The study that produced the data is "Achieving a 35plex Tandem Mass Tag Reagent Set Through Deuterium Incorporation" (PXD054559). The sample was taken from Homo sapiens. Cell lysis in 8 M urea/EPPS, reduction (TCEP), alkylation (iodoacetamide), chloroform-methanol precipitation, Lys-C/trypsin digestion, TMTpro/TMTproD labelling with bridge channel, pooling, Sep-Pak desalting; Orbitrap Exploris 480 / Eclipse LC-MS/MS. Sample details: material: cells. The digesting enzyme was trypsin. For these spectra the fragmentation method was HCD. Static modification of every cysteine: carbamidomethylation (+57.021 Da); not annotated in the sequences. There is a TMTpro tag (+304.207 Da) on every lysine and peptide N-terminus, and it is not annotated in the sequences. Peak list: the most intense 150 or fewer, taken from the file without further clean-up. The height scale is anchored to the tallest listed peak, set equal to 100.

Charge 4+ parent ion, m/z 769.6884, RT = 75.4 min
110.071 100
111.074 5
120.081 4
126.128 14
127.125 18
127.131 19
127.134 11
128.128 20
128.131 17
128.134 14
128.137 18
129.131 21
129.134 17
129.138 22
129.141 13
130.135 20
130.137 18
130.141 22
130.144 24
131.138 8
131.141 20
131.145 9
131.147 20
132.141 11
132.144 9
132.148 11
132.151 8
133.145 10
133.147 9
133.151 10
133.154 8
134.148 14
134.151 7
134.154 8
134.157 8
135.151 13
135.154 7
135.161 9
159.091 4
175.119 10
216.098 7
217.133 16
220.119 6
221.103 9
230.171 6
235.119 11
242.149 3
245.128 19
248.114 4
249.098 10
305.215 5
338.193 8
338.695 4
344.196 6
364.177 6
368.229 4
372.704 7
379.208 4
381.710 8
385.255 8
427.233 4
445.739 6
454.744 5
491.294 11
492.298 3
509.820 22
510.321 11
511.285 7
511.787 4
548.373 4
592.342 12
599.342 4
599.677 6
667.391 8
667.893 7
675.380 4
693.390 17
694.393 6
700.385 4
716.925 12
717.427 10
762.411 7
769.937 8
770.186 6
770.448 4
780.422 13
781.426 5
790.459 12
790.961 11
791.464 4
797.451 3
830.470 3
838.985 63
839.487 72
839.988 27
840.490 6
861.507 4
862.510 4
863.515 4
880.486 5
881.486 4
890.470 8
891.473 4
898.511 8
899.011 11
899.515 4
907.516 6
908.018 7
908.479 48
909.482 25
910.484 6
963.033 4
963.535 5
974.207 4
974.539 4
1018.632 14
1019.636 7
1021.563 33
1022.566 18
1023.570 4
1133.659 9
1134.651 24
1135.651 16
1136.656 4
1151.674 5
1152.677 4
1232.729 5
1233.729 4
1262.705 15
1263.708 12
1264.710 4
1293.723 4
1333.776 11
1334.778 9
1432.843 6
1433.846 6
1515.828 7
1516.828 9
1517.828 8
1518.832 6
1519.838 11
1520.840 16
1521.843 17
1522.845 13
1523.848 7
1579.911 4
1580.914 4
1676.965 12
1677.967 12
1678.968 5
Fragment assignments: 175.119 is y1 +R, 385.255 is y3 +PI, 1018.632 is y6 +SNK, 509.820 is y6++, 1133.659 is y7 +D, 1232.729 is y8 +V, 1333.776 is y9 +T, 667.391 is y9++, 1432.843 is y10 +V, 716.925 is y10++, 1579.911 is y11 +F, 790.459 is y11++, 1676.965 is y12 +P, 838.985 is y12++, 907.516 is y13++ +H, 491.294 is b1 +W, 592.342 is b2 +T, 693.390 is b3 +T, 780.422 is b4 +S, 908.479 is b5 +Q, 1021.563 is b6 +L, 1134.651 is b7 +L, 1262.705 is b8 +Q, 700.385 is b9++ +H, 368.229 is y3-NH3, 830.470 is y12-NH3++, 898.511 is y13-H2O++, 675.380 is b3-H2O, 762.411 is b4-H2O, 890.470 is b5-H2O, 963.033 is b14-H2O++, 880.486 is a5, 216.098 is internal SQ, 217.133 is internal PF-CO, 235.119 is internal HP, 242.149 is internal QL, 245.128 is internal PF, 344.196 is internal PFV, 379.208 is internal LQH, 110.071 is H immonium, 120.081 is F immonium, 159.091 is W immonium, 305.215 is cleaved tag, 126.128 is reporter ion, 127.125 is reporter ion, 127.131 is reporter ion, 127.134 is reporter ion, 128.128 is reporter ion, 128.131 is reporter ion, 128.134 is reporter ion, 128.137 is reporter ion, 129.131 is reporter ion, 129.134 is reporter ion, 129.138 is reporter ion, 129.141 is reporter ion, 130.135 is reporter ion, 130.137 is reporter ion, 130.141 is reporter ion, 130.144 is reporter ion, 131.138 is reporter ion, 131.141 is reporter ion, 131.145 is reporter ion, 131.147 is reporter ion, 132.141 is reporter ion, 132.144 is reporter ion, 132.148 is reporter ion, 132.151 is reporter ion, 133.145 is reporter ion, 133.147 is reporter ion, 133.151 is reporter ion, 133.154 is reporter ion, 134.148 is reporter ion, 134.151 is reporter ion, 134.154 is reporter ion, 134.157 is reporter ion, 135.151 is reporter ion, 135.154 is reporter ion, 135.161 is reporter ion, 111.074 is H immonium isotope, 492.298 is b1 isotope, 510.321 is y6++ isotope, 667.893 is y9++ isotope, 694.393 is b3 isotope, 717.427 is y10++ isotope, 781.426 is b4 isotope, 790.961 is y11++ isotope, 791.464 is y11++ 2nd isotope, 839.487 is y12++ isotope, 839.988 is y12++ 2nd isotope, 840.490 is y12++ 3rd isotope, 881.486 is a5 isotope, 891.473 is b5-H2O isotope, 899.011 is y13-H2O++ isotope, 899.515 is y13-H2O++ 2nd isotope, 908.018 is y13++ isotope, 909.482 is b5 isotope, 910.484 is b5 2nd isotope, 963.535 is b14-H2O++ isotope, 1019.636 is y6 isotope, 1022.566 is b6 isotope, 1023.570 is b6 2nd isotope, 1135.651 is b7 isotope, 1136.656 is b7 2nd isotope, 1233.729 is y8 isotope, 1263.708 is b8 isotope, 1264.710 is b8 2nd isotope, 1334.778 is y9 isotope, 1433.846 is y10 isotope, 1580.914 is y11 isotope, 1677.967 is y12 isotope, 1678.968 is y12 2nd isotope
Leading candidate: WTTSQLLQHPFVTVDSNKPIR
P(correct): 0.99
Modifications: only the fixed ones
Intensity explained: 85%
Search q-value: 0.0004
Source protein: STE20-like serine/threonine-protein kinase (SLK, Q9H2G2)
Position in protein: 281-301
Protein's organism: Homo sapiens
Precursor neutral mass: 3074.724 Da